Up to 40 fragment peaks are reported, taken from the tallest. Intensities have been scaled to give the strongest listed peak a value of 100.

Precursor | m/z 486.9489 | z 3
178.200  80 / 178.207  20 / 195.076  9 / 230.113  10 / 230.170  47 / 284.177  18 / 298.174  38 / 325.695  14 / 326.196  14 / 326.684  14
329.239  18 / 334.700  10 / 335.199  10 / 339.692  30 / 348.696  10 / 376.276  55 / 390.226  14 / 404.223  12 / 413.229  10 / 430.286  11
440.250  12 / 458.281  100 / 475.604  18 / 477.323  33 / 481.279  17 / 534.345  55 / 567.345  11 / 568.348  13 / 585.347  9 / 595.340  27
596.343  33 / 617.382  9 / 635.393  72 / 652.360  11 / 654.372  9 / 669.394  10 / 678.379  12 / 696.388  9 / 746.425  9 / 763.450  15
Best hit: [TMT6plex]-VEHTQTGTK[TMT6plex]
Est. probability: 0.99
Modified residues: a TMT 6/10/11-plex tag on the N-terminus and a TMT 6/10/11-plex tag on K9
Calculated monoisotopic mass: 1457.8244 Da
Intensity explained: 62%
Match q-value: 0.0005
Protein's organism: Mus musculus
Observed mass: 1457.825 Da
Matched peaks: 376.276 [y1], 477.323 [y2], 534.345 [y3], 635.393 [y4], 763.450 [y5], 329.239 [b1], 458.281 [b2], 595.340 [b3], 298.174 [b3++], 696.388 [b4], 348.696 [b4++], 617.382 [y4-H2O], 746.425 [y5-NH3], 678.379 [b4-H2O], 339.692 [b4-H2O++], 430.286 [a2], 567.345 [a3], 230.113 [internal TQ], 230.170 [tag ion]

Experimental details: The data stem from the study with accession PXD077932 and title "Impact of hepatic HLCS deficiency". Source organism: Mus musculus. Conditions of this sample: run type: fraction series; material: liver; genotype: Hlcs floxed; time: 24 h fasted; tmt mix: eGFP-injected control and iCre-injected Hlcs liver knockout; fraction: 14. Peptides were generated by digestion with trypsin. Mass spectrometer Orbitrap Fusion Lumos, fragmentation HCD.